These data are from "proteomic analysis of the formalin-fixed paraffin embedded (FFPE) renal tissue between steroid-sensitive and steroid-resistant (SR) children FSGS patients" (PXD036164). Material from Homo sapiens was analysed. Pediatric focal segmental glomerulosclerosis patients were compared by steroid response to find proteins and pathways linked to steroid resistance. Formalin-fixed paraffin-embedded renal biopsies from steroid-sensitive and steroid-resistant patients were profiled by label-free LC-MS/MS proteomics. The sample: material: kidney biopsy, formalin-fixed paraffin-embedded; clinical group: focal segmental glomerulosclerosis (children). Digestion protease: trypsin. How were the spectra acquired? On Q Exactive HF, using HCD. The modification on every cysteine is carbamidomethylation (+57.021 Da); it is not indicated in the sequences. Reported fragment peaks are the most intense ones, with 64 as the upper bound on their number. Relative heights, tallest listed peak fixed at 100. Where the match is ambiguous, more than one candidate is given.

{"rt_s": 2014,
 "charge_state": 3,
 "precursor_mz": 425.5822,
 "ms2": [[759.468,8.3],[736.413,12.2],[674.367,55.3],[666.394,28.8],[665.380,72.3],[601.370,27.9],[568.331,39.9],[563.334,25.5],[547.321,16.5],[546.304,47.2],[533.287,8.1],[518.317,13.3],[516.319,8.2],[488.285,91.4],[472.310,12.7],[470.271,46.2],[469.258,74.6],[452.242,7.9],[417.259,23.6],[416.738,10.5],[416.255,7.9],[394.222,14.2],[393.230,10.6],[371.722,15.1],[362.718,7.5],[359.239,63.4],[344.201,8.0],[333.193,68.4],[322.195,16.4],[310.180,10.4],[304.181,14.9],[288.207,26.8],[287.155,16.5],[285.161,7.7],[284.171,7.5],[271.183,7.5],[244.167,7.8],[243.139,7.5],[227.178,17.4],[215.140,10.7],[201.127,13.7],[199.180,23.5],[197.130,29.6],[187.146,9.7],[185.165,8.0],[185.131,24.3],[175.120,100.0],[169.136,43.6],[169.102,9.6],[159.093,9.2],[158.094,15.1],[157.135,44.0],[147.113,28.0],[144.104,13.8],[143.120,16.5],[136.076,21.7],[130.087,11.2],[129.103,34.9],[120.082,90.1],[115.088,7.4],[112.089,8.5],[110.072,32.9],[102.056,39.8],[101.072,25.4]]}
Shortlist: {"FRLQ[+0.9840]QLEALR": "fairly confident"}
PTMs: deamidation on Q4; Elemental formula: C57H95N17O16; Theoretical neutral mass: 1273.7143 Da; Error: +8.2 ppm; Share of listed intensity explained: 43%; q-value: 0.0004; Source protein: Aldehyde dehydrogenase family 3 member A2 (ALDH3A2, P51648); Residues: 22-31; Taxon: Homo sapiens; Neutral mass: 1273.725 Da
Fragment annotation:
175.12,y1
288.21,y2
359.24,y3
488.29,y4
601.37,y5
304.18,b2
417.26,b3
546.30,b4
674.37,b5
394.22,b6 2+
158.09,y1-NH3
470.27,y4-H2O
287.16,b2-NH3
101.07,Imm-Q
102.06,Imm-E
112.09,Imm-R-NH3
120.08,Imm-F